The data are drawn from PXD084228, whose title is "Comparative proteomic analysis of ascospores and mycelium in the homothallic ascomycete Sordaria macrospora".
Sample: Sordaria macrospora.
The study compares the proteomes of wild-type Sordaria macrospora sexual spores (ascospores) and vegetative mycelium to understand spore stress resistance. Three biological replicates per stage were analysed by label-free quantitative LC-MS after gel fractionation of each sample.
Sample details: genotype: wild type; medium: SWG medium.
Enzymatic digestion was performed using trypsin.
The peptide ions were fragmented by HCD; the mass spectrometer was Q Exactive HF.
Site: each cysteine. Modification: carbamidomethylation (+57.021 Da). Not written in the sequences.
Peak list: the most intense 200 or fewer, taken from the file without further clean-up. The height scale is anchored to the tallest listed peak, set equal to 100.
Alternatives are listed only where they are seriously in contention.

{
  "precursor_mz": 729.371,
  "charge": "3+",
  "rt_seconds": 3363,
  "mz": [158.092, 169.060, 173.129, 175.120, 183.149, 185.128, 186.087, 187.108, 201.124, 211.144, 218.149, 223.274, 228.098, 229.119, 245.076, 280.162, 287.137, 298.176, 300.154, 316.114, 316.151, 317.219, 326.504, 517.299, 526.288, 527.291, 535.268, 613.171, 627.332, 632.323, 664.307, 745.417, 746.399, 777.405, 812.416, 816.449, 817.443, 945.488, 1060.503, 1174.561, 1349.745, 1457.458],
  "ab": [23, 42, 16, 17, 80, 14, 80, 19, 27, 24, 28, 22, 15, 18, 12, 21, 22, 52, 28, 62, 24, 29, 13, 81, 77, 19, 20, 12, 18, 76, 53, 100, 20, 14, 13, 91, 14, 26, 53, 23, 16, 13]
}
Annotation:
y2+ +AK 218.15
y3+ +V 317.22
y5+ +AE 517.30
y6+ +D 632.32
y7+ +L 745.42
y8+ +A 816.45
y9+ +E 945.49
y11+ +ND 1174.56
b2+ +NA 186.09
b3+ +T 287.14
b8+ 812.42
y2-NH3+ 201.12
b2-NH3+ 169.06
a2+ 158.09
internal-PI-CO 183.15
internal-AL 185.13
internal-PI 211.14
internal-LD 229.12
internal-DE 245.08
internal-PIS 298.18
internal-ALD 300.15
internal-DEA 316.11
internal-SLD 316.15
internal-PISLD 526.29
internal-PISLD isotope 527.29
Peptide call: NATPISLDVTNDEALDAEVAK (99%)
Modifications: none | Molecular formula: C92H152N24O37 | Monoisotopic mass: 2185.0750 Da | Matched intensity: 75% | Cleavages seen: 11 of 20 | Neutral mass: 2185.091 Da